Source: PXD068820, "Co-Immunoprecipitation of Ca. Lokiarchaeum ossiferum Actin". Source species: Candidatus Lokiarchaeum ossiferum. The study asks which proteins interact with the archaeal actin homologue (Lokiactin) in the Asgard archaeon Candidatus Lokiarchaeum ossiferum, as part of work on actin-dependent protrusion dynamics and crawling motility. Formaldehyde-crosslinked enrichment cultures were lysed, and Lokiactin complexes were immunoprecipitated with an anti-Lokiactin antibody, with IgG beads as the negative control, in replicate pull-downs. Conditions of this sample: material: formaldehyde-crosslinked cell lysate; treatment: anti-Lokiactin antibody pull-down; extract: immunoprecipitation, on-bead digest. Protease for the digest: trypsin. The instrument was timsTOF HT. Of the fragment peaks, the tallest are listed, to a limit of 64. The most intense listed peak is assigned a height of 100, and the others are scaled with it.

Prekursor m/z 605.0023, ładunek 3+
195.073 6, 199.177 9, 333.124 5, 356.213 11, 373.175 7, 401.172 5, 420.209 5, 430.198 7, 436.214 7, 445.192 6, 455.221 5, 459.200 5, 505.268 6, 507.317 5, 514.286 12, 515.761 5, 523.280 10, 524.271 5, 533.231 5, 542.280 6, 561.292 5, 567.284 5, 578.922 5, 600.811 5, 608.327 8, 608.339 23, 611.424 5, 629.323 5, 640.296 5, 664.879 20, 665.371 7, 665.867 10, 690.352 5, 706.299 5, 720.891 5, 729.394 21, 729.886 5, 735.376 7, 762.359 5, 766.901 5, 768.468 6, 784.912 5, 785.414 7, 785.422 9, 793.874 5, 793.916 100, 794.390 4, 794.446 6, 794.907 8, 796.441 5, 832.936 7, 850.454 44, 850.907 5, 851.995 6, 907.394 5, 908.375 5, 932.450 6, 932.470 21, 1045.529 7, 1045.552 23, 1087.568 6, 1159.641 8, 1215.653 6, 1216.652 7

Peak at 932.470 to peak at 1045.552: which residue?
They sit 113.082 apart, and that matches leucine or isoleucine (L/I) (residue mass 113.084).

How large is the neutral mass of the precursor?
1811.985 Da, obtained as 3 × (m/z − 1.00728).

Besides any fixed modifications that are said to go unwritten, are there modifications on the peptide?
No modifications to list.

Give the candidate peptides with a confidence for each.
* ILEELGIIEEIREEK	high, 99%

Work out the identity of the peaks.
a2+ 199.177
b3+ 356.213
y8++ 523.280
y4+ 561.292
y10++ 608.327
y11++ 664.879
y12-NH3++ 720.891
y12++ 729.394
y13-H2O++ 784.912
y6-H2O+ 785.414
y13++ 793.916
y14++ 850.454
y7+ 932.470
y8+ 1045.552
y10+ 1215.653
y10+ iso1 1216.652